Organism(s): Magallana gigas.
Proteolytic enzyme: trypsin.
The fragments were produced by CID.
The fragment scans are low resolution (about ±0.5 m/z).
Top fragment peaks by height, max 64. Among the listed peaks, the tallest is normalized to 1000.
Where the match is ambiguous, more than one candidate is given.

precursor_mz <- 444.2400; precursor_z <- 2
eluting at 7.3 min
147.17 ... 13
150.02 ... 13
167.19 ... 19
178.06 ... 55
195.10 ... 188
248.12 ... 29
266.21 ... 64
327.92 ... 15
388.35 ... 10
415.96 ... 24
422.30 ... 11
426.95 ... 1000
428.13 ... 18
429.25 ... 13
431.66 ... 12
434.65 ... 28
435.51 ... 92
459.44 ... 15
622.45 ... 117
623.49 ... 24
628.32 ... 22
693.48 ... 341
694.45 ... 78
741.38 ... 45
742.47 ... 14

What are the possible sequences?
GHAYAGAIK (near certain)

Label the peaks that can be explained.
y(1) 147.17
a(2) 167.19
b(2)-NH3 178.06
b(2) 195.10
b(3)-H2O 248.12
b(3) 266.21
y(8)++ 415.96
precursor-H2O++ 435.51
y(6) 622.45
y(6) isotope 623.49
b(7) 628.32
y(7) 693.48
y(7) isotope 694.45
b(8) 741.38
b(8) isotope 742.47

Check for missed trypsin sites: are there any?
No missed cleavages.

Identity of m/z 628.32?
m/z 628.32 = b(7); the first 7 residues (GHAYAGA), charge 1+.

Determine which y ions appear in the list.
y1, y6, y7 and y8.